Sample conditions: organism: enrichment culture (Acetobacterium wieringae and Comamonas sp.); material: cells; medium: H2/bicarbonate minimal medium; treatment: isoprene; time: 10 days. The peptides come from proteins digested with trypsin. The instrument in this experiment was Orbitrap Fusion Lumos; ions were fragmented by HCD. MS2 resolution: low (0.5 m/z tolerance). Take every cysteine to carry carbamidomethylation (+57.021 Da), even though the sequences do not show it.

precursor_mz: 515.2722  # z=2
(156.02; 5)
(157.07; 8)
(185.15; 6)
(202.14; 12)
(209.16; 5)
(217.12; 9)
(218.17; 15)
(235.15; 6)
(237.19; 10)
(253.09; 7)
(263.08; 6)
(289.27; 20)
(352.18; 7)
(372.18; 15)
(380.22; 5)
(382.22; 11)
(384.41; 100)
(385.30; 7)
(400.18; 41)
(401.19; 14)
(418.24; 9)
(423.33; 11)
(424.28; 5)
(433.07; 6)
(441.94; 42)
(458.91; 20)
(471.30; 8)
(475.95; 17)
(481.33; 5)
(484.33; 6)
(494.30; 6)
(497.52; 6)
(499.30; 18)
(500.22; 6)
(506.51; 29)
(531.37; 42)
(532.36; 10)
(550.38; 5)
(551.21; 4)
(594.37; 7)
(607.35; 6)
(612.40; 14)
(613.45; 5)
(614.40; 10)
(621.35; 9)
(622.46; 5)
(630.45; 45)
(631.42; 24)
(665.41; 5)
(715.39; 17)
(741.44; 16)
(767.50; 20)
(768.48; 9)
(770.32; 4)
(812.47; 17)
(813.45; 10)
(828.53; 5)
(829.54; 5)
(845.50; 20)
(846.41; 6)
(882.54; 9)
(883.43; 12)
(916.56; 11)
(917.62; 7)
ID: FDHVLEAAK
Confidence: secure, 99%
Lower-ranked matches: nothing close
Calculated mass: 1028.5291 Da; Precursor mass error: +0.7 ppm; Intensity explained: 67%; Bonds covered: 8 of 8; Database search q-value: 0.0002
Explained peaks:
- y2, 218.17
- a2, 235.15
- b2, 263.08
- y3, 289.27
- a3, 372.18
- b3-H2O, 382.22
- y7²⁺, 384.41
- b3, 400.18
- b3 iso1, 401.19
- y4, 418.24
- y8²⁺, 441.94
- a4, 471.30
- b4-H2O, 481.33
- b4, 499.30
- b4 iso1, 500.22
- prec-H2O²⁺, 506.51
- y5, 531.37
- y5 iso1, 532.36
- b5-H2O, 594.37
- b5, 612.40
- y6, 630.45
- y6 iso1, 631.42
- b6, 741.44
- y7, 767.50
- y7 iso1, 768.48
- b7, 812.47
- b7 iso1, 813.45
- y8, 882.54
- b8, 883.43